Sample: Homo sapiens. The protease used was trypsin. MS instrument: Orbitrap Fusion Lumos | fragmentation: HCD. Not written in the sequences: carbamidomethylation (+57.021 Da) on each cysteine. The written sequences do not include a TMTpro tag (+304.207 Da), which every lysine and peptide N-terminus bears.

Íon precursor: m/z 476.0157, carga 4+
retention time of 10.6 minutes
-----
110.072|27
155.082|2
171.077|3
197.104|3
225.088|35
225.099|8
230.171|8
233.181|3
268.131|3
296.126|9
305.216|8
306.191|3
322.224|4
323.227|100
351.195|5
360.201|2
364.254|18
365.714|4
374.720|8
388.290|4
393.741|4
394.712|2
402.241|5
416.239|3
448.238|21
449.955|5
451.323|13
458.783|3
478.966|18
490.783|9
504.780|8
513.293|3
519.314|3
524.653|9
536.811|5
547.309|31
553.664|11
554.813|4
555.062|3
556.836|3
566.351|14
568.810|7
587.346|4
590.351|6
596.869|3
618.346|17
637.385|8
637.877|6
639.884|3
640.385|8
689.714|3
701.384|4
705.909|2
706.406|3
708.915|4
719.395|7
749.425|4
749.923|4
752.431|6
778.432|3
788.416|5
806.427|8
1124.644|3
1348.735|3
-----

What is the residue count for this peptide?
Residues: 11.

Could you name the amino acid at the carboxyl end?
That is lysine (K).

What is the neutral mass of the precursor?
That works out to 1900.034 Da: (m/z − 1.00728) × 4.

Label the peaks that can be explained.
ion	m/z
whole tag	305.22
b4-H2O²⁺	365.71
b4²⁺	374.72
b5²⁺	448.24
y1	451.32
b6²⁺	504.78
y2	566.35
b7²⁺	568.81
y3	637.39

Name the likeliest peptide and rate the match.
RAESM(ox)LQQADK, 0.99